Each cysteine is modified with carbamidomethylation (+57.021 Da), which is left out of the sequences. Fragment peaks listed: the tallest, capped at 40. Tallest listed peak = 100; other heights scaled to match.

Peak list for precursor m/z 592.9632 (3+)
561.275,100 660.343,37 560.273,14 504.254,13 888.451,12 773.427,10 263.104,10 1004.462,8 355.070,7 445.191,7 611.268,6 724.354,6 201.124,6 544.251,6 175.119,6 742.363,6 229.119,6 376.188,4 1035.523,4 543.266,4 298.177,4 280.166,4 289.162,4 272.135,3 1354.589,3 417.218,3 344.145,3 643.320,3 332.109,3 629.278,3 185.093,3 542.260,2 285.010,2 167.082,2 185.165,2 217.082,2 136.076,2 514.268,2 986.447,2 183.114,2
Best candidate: IDDTPSLFDLVGSQNR [very strong]
PTMs: none | Elemental formula: C76H121N21O28 | Calculated monoisotopic mass: 1775.8690 Da | Source protein: Pyruvate carboxylase (SMACR_05967, A0A8S8ZUM7) | Position in protein: 445-460 | Taxon: Sordaria macrospora | Cleavage: one end was not made by the enzyme | Residues the ladder does not order: I1-D2, P5-S6
Interpreted peaks:
167.082 internal PS-H2O
175.119 y1
185.093 internal PS
201.124 a2
217.082 internal DT
229.119 b2
263.104 internal FD
272.135 y2-NH3
280.166 internal PSL-H2O
289.162 y2
298.177 internal PSL
332.109 internal DDT
344.145 b3
376.188 internal LFD
417.218 y3
445.191 b4
504.254 y4
543.266 y5-H2O
544.251 y5-NH3
560.273 internal PSLFD
561.275 y5
611.268 b6-H2O
629.278 b6
643.320 y6-NH3
660.343 y6
724.354 b7-H2O
742.363 b7
773.427 y7
888.451 y8
986.447 b9-H2O
1004.462 b9
1035.523 y9

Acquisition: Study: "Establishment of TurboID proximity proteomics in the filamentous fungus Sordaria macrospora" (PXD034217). Taxonomy: Sordaria macrospora. Sample details: material: mycelium; medium: Sordaria Westergaard's medium with 50 nM biotin and 40 mg/L arginine; time: 4 days growth; treatment: biotin boost 10 µM, 30 min; extract: biotin affinity purification (Strep-Tactin). Peptides were produced with trypsin as the protease. The measurements were made on Q Exactive HF. Where isotope peaks gave a fragment's charge, it was converted to its singly charged m/z.